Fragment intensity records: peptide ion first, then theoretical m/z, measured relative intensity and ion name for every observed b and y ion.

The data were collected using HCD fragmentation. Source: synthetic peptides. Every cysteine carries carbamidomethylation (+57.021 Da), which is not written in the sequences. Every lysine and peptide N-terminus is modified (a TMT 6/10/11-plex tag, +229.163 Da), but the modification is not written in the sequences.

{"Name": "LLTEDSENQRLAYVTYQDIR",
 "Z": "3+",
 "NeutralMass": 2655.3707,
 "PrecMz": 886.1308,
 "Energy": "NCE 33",
 "mzs": [175.119,288.203,343.254,456.338,557.386,686.429,708.370,795.400,800.431,801.456,820.431,881.962,894.468,928.469,931.497,982.020,1017.530,1057.531,1101.027,1128.568,1157.569,1185.095,1241.652],
 "intensities": [10.2,100.0,11.9,6.8,1.7,3.4,3.4,1.7,1.7,11.9,3.4,3.4,1.7,11.9,3.4,3.4,1.7,1.7,1.7,3.4,3.4,20.3,3.4],
 "ion": ["y1","y2","b1","b2","b3","b4","b10++","y6","b12++","b5","y13++","b13++","y7","y15++","b14++","b15++","b7","y8","y18++","y9","y19++","b18++","y10"]}

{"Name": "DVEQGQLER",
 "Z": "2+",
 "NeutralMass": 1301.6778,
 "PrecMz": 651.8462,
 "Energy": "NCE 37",
 "mzs": [175.119,304.162,345.197,417.246,444.266,545.304,573.308,602.326,701.367,730.384,758.388,859.427,886.447,958.495,999.531,1128.573],
 "intensities": [100.0,8.0,75.0,9.0,40.0,17.0,86.0,21.0,49.0,48.0,41.0,29.0,78.0,82.0,21.0,31.0],
 "ion": ["y1","y2","b1","y3","b2","y4","b3","y5","b4","y6","b5","y7","b6","y8","b7","b8"]}

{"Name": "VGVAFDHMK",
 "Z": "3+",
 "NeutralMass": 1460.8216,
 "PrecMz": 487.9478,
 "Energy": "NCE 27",
 "mzs": [322.691,329.239,376.276,380.205,386.260,453.739,478.264,485.328,507.316,543.784,556.366,567.302,644.375,703.434,759.402,818.461,955.520],
 "intensities": [76.0,4.0,71.0,19.0,5.0,7.0,50.0,17.0,100.0,11.0,36.0,4.0,18.0,16.0,7.0,94.0,3.0],
 "ion": ["y3++","b1","y1","y4++","b2","y5++","b7++","b3","y2","b8++","b4","y8++","y3","b5","y4","b6","b7"]}

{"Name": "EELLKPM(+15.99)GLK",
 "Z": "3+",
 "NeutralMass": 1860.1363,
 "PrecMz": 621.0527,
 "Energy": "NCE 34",
 "mzs": [359.213,376.276,395.738,488.255,489.360,536.344,546.381,574.367,584.871,601.339,630.909,658.388,686.899,687.451,693.417,714.424,743.441,751.973,790.469,1071.681],
 "intensities": [10.0,13.0,6.0,14.0,2.0,100.0,14.0,8.0,3.0,13.0,5.0,4.0,2.0,6.0,1.0,13.0,3.0,5.0,16.0,2.0],
 "ion": ["b1","y1","y5++","b2","y2","b5++","y3","y6++","b6++","b3","y7++","b7++","b8++","y8++","y4","b4","b9++","y9++","y5","b5"]}

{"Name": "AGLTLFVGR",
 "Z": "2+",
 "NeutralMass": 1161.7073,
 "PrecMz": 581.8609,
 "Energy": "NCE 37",
 "mzs": [175.119,232.140,301.207,331.209,358.229,471.313,478.277,572.361,591.361,685.445,692.409,805.493,832.513,862.515,931.581],
 "intensities": [61.0,11.0,26.0,7.0,15.0,23.0,11.0,56.0,10.0,100.0,20.0,12.0,85.0,49.0,20.0],
 "ion": ["y1","y2","b1","y3","b2","b3","y4","b4","y5","b5","y6","y7","b6","y8","b7"]}

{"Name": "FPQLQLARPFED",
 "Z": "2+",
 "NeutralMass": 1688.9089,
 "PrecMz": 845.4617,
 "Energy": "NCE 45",
 "mzs": [134.045,263.087,377.239,410.156,474.291,507.209,602.350,663.310,714.422,715.434,734.347,843.493,847.431,956.577,975.489,1027.614,1088.573,1216.632,1313.685],
 "intensities": [3.0,5.0,100.0,8.0,8.0,23.0,52.0,7.0,2.0,21.0,9.0,19.0,7.0,3.0,5.0,2.0,8.0,3.0,18.0],
 "ion": ["y1","y2","b1","y3","b2","y4","b3","y5","b10++","b4","y6","b5","y7","b6","y8","b7","y9","y10","y11"]}